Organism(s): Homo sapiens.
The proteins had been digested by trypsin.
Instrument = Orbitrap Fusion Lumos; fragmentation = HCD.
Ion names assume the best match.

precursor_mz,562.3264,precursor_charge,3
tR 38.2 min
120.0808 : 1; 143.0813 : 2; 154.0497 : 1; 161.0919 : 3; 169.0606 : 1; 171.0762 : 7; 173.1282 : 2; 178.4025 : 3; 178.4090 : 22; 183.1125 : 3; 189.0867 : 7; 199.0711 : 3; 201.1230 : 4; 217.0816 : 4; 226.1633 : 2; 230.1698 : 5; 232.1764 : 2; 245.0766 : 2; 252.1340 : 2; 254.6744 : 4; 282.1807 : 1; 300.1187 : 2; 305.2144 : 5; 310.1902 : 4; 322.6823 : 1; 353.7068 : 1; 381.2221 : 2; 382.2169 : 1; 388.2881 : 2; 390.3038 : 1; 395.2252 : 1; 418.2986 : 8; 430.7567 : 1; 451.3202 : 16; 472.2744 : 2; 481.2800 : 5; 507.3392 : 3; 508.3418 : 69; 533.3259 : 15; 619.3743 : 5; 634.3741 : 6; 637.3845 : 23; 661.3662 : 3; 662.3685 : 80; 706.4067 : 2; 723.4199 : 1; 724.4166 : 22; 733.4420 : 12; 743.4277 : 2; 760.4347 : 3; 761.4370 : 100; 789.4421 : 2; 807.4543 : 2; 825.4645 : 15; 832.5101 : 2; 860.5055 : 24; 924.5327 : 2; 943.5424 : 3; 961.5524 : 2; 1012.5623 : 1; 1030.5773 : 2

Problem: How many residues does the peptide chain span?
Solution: Its length is 10 residues.

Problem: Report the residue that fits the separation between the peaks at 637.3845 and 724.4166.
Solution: A gap of 87.0321 fits serine (S), residue mass 87.0320.

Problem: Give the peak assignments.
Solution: 451.3202 (y_1); 226.1633 (y_1^2); 508.3418 (y_2); 254.6744 (y_2^2); 637.3845 (y_3); 724.4166 (y_4); 825.4645 (y_5); 924.5327 (y_6); 418.2986 (b_1); 533.3259 (b_2); 662.3685 (b_3); 761.4370 (b_4); 860.5055 (b_5); 961.5524 (b_6); 619.3743 (y_3-H2O); 310.1902 (y_3-H2O^2); 706.4067 (y_4-H2O); 353.7068 (y_4-H2O^2); 807.4543 (y_5-H2O); 743.4277 (b_4-H2O); 943.5424 (b_6-H2O); 1030.5773 (b_7-H2O); 390.3038 (a_1); 634.3741 (a_3); 733.4420 (a_4); 832.5101 (a_5); 161.0919 (TS-CO internal); 171.0762 (TS-H2O internal); 173.1282 (VT-CO internal); 183.1125 (VT-H2O internal); 189.0867 (TS internal); 199.0711 (SE-H2O internal); 201.1230 (VT internal); 217.0816 (SE internal); 245.0766 (DE internal); 305.2144 (whole tag)

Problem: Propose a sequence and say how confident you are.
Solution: [+304.2071]-LDEVVTSEGK[+304.2071] (prob. 99%)

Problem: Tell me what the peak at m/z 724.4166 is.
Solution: mz=724.4166; ion=y_4; description=the last 4 residues (SEGK), charge 1+

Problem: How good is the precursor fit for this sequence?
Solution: Expected m/z 562.3253; deviation +2.0 ppm.

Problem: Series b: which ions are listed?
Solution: b1, b2, b3, b4, b5 and b6.